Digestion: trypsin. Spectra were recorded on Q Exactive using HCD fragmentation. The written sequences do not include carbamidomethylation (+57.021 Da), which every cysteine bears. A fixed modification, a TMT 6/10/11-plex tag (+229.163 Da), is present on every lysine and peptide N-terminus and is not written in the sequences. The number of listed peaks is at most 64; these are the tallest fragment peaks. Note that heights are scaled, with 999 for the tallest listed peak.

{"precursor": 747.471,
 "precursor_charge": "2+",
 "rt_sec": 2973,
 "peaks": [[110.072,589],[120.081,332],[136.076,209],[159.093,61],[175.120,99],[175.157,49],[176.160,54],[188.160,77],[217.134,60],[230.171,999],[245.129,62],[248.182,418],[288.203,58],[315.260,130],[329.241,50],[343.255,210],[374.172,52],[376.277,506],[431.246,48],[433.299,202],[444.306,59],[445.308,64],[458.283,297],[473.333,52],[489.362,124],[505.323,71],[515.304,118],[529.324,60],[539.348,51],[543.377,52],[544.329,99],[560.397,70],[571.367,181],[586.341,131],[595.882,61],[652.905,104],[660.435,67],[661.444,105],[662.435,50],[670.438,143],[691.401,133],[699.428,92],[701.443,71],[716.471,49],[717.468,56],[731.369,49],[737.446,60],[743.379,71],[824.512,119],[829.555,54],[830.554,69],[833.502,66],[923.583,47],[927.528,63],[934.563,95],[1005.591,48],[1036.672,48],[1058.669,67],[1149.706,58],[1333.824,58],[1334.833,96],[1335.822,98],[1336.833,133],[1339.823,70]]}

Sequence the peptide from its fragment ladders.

The precursor ion at m/z 747.471 carries charge 2+, so its neutral mass is 1492.927 Da.

Starting from water plus a proton (19.018), the y series reads from the C-terminus:
y1 376.277: +357.259 = K(+229.16)
y2 489.362: +113.085 = L/I
y3 560.397: +71.035 = A
y4 661.444: +101.047 = T
y5 824.512: +163.068 = Y
y6 923.583: +99.071 = V
y7 1036.672: +113.089 = L/I
Mass difference, last y ion to MH+: 457.26 = a mass that would fit D + L/I, or E + V, or M + P, or N + N, after taking off the terminal +229.16

Stepping through the b ions from the N-terminus, beginning from a proton (1.007):
b1 343.255: +342.248 = L/I with the terminal +229.16
b2 458.283: +115.028 = D
b3 571.367: +113.084 = L/I
b4 670.438: +99.071 = V
b5 833.502: +163.064 = Y
b7 1005.591: +172.089 = a mass that would fit A + T
From the last b ion up to MH+ less water: 470.33 = a mass that would fit K(+229.16) + L/I

Sequence matched: LDLVYTALK (theoretical mass 1492.927 Da). The ladders do not distinguish L from I.

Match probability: 99%
Peaks accounted for: y1+ at 376.28, y2+ at 489.36, y3+ at 560.40, y4+ at 661.44, y5+ at 824.51, y6+ at 923.58, y7+ at 1036.67, b1+ at 343.26, b2+ at 458.28, b3+ at 571.37, b4+ at 670.44, b5+ at 833.50, b7+ at 1005.59, a1+ at 315.26, a3+ at 543.38, Imm-Y at 136.08, intact tag at 230.17